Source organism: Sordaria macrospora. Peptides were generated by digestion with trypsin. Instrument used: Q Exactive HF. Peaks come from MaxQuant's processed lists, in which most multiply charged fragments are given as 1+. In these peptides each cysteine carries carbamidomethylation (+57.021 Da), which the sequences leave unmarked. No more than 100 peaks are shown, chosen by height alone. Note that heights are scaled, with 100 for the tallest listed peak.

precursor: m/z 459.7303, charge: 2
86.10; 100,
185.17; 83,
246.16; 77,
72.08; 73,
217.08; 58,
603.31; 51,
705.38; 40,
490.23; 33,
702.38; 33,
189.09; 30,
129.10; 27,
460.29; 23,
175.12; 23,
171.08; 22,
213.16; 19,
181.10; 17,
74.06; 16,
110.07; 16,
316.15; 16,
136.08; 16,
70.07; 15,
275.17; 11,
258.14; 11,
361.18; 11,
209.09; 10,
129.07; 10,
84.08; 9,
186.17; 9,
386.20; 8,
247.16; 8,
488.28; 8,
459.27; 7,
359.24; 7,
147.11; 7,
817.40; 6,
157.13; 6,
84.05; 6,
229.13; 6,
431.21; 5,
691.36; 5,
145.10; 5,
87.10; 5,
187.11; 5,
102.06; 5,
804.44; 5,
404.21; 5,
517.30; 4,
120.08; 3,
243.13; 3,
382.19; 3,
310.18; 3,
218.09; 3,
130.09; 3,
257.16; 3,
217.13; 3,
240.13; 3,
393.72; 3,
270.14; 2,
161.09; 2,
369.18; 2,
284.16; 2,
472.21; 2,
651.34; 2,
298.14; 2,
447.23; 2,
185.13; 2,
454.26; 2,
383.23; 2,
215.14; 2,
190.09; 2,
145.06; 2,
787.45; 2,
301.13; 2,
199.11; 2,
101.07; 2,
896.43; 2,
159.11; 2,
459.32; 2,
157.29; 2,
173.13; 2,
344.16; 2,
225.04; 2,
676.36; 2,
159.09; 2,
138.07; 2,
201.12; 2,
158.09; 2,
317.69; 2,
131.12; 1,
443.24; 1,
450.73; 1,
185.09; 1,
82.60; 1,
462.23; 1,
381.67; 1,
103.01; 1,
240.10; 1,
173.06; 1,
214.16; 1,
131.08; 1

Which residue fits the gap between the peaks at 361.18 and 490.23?
Between the peaks lies a gap of 129.05, matching glutamate (E), for which the residue mass is 129.04.

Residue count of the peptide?
It contains 8 residues.

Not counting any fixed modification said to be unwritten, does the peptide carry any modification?
No.

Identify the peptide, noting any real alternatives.
TDVIEDAR (0.99)

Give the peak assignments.
175.12 (y1), 246.16 (y2), 361.18 (y3), 490.23 (y4), 603.31 (y5), 702.38 (y6), 817.40 (y7), 217.08 (b2), 316.15 (b3), 158.09 (y1-NH3), 229.13 (y2-NH3), 344.16 (y3-NH3), 472.21 (y4-H2O), 298.14 (b3-H2O), 74.06 (a1), 189.09 (a2), 185.17 (int. VI-CO), 213.16 (int. VI), 215.14 (int. IE-CO), 243.13 (int. IE), 72.08 (immonium V), 84.05 (immonium E-H2O), 86.10 (immonium L/I), 102.06 (immonium E), 87.10 (immonium L/I+i), 186.17 (int. VI-CO+i), 190.09 (a2+i), 214.16 (int. VI+i), 218.09 (b2+i), 247.16 (y2+i)

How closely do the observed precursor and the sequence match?
The deviation from the calculated m/z of 459.7300 is +0.7 ppm.

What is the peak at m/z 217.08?
The signal at m/z 217.08 corresponds to b2, namely the first 2 residues (TD), charge 1+.